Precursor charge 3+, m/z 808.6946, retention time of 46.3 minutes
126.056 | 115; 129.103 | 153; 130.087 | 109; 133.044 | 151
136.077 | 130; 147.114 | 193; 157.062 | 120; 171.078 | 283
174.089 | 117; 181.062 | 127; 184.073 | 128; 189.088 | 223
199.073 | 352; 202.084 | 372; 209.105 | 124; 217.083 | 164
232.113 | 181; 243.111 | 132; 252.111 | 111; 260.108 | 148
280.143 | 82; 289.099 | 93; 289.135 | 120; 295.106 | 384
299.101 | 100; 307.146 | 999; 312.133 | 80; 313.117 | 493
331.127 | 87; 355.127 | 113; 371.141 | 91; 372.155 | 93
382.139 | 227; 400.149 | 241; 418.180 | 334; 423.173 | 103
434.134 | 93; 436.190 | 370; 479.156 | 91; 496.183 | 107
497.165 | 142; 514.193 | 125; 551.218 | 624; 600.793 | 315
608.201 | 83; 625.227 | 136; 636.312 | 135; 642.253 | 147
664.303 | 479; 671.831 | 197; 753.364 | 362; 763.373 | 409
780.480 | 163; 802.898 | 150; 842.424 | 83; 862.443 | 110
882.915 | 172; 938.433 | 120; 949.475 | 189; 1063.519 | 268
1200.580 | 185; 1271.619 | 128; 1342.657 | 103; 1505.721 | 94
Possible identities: {"ESNSNQC[Carbamidomethyl]VYAAHNSVVIDEC[Carbamidomethyl]K": "98%"}
Modified residues: carbamidomethylation on C7 and carbamidomethylation on C20; Chemical formula: C98H154N30O38S2; Calculated mass: 2423.0482 Da; Precursor mass error: +5.7 ppm; Backbone bonds with an ion: 17 of 20; Observed mass: 2423.062 Da; Order not shown by the fragments: E1-S2, S4-Q6
Interpreted peaks: y1-H2O (129.103), y1-NH3 (130.087), imm(C(cam)) (133.044), imm(Y) (136.077), y1 (147.114), int. SN-CO (174.089), int. SN-H2O (184.073), a2 (189.088), b2-H2O (199.073), int. SN (202.084), int. AH (209.105), b2 (217.083), int. C[Carbamidomethyl]V-CO (232.113), int. NQ (243.111), int. HN (252.111), int. C[Carbamidomethyl]V (260.108), int. AAH (280.143), int. QC[Carbamidomethyl] (289.099), y2-H2O (289.135), y2 (307.146), b3-H2O (313.117), b3 (331.127), b4-H2O (400.149), y3-H2O (418.180), int. C[Carbamidomethyl]VY (423.173), y3 (436.190), b5-H2O (514.193), y4 (551.218), y10(2+) (600.793), y11(2+) (636.312), b6-H2O (642.253), y5 (664.303), y12(2+) (671.831), y13(2+) (753.364), y6 (763.373), y14(2+) (802.898), y7 (862.443), y15(2+) (882.915), y16-NH3(2+) (938.433), y8 (949.475), y9 (1063.519), y10 (1200.580), y11 (1271.619), y12 (1342.657), y13 (1505.721)

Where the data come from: Proteins reduced (DTT), alkylated (iodoacetamide), trypsin digested twice, desalted on C18/HLB; intact glycopeptides enriched by Oasis MAX and/or ZIC-HILIC in different orders; some treated with exoglycosidases; LC-MS/MS on Orbitrap Fusion Lumos with stepped collision energy. Recorded for this sample: organism: Mus musculus; material: brain; treatment: untreated; extract: MAX glycopeptide enrichment. Digestion of the proteins employed trypsin. Spectra were acquired by HCD fragmentation; the instrument was Orbitrap Fusion Lumos.